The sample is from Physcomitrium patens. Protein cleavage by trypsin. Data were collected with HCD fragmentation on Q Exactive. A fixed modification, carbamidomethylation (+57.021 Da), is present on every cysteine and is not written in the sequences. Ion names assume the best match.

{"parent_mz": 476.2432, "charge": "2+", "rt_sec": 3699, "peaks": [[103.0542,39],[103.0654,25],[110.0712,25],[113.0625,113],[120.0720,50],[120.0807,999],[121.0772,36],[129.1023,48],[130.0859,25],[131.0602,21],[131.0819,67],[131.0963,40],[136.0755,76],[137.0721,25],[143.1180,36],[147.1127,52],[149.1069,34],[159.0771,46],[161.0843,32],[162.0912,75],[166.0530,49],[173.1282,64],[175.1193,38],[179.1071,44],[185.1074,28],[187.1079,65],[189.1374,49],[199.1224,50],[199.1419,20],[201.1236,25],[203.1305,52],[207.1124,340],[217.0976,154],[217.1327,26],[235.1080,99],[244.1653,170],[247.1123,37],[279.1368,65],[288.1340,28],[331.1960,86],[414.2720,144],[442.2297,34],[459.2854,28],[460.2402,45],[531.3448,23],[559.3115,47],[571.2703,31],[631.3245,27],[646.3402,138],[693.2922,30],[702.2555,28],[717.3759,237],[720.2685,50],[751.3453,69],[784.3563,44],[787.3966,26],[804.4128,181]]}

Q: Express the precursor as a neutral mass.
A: Computed: 950.472 Da. Method: (m/z − 1.00728) × 2.

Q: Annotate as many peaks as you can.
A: imm F 120.08; a2 207.11; y7 717.38; y8 804.41; y2 244.17; b2-H2O 217.10; y6 646.34; b2 235.11; y3 331.20; internal-SA-CO 131.08; internal-SV 187.11; y1 147.11; y1-H2O 129.10; y5 559.31; internal-SA 159.08; y4 460.24; y4-H2O 442.23; b3-H2O 288.13; y1-NH3 130.09

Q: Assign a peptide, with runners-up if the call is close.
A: FSASVESPK, probability 99%

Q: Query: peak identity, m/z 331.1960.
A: The ion y3 accounts for m/z 331.1960: the last 3 residues (SPK), charge 1+.